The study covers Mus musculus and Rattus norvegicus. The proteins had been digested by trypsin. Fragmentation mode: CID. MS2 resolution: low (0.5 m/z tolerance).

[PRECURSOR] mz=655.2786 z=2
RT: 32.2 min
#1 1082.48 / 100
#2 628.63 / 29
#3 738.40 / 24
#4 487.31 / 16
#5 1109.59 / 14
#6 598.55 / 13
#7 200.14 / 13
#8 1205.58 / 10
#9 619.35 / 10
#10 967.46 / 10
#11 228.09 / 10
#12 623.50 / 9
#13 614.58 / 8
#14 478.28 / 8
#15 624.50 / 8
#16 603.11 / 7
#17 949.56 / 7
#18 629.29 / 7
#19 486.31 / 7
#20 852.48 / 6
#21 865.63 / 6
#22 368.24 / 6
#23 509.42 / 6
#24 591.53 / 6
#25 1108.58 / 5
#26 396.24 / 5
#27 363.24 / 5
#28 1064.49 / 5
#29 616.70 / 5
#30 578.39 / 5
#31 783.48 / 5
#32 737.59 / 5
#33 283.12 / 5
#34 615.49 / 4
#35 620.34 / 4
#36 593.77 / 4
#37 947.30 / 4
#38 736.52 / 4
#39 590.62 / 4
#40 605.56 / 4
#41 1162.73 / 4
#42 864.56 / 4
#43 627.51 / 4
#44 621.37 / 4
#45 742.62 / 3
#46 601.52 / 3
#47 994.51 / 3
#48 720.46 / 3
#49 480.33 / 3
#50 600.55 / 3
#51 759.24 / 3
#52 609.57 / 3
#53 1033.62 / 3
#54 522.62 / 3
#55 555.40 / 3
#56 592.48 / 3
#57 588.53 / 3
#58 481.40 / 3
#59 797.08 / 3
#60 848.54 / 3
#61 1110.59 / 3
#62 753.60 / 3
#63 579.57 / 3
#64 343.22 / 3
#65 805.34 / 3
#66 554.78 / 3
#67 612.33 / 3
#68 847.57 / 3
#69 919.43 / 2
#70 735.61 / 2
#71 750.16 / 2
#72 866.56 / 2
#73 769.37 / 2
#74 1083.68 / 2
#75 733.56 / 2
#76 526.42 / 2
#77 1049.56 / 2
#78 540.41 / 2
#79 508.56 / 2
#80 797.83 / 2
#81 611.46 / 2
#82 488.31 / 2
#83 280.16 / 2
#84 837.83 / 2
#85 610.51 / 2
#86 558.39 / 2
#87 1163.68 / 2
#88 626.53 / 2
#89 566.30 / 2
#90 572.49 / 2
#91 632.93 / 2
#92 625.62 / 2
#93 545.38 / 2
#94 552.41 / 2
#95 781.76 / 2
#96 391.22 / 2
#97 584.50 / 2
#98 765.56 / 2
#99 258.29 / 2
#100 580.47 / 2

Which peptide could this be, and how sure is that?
{"NIDS(fo)NPYDTDK": "90%"}

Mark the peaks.
363.24 y3, 478.28 y4, 738.40 y6, 852.48 y7, 967.46 y8, 1082.48 y9, 598.55 y10(2+), 228.09 b2, 343.22 b3, 720.46 y6-H2O, 1064.49 y9-H2O, 200.14 a2, 1083.68 y9+i

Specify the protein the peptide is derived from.
Vesicle-fusing ATPase (Nsf, P46460, Mus musculus), residues 106 to 116; it is shared, with other genes numbering 2.

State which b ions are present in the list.
b2 and b3.